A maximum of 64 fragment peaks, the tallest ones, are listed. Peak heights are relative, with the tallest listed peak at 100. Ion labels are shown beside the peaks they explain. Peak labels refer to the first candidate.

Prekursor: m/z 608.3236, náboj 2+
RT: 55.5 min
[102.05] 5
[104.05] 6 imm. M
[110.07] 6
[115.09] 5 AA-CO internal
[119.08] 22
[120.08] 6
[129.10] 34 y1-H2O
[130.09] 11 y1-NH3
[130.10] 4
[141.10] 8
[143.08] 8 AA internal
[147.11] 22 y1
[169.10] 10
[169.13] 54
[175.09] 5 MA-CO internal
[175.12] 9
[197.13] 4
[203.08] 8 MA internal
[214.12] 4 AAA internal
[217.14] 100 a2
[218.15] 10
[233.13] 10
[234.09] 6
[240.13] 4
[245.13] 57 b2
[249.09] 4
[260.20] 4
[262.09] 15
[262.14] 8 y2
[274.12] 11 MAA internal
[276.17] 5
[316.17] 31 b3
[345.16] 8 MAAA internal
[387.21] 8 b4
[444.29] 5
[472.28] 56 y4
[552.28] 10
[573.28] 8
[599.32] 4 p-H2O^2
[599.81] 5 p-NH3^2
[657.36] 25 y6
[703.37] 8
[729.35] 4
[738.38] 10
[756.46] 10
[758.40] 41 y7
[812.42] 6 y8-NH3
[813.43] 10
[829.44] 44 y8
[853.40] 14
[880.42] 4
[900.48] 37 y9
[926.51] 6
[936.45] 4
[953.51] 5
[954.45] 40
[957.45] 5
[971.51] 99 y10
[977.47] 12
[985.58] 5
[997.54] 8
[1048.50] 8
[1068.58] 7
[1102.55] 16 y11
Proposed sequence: IMAAATGQPLDK
Confidence: 99%
Competing matches: -
Formula: C52H90N14O17S
Error: -0.2 ppm
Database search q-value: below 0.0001
Measured neutral mass: 1214.633 Da
Looks chimeric with: TC[+57.0215]TDSVFETR, 2+, precursor 608.27. Ions: y1 175.12, b2 262.09, y2 276.17, y4 552.28, y6 738.38, y7 853.40, y8 954.45

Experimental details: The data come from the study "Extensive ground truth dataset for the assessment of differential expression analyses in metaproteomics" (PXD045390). Digestion: trypsin. The measurements used Orbitrap Exploris 480 as the mass spectrometer and HCD for fragmentation.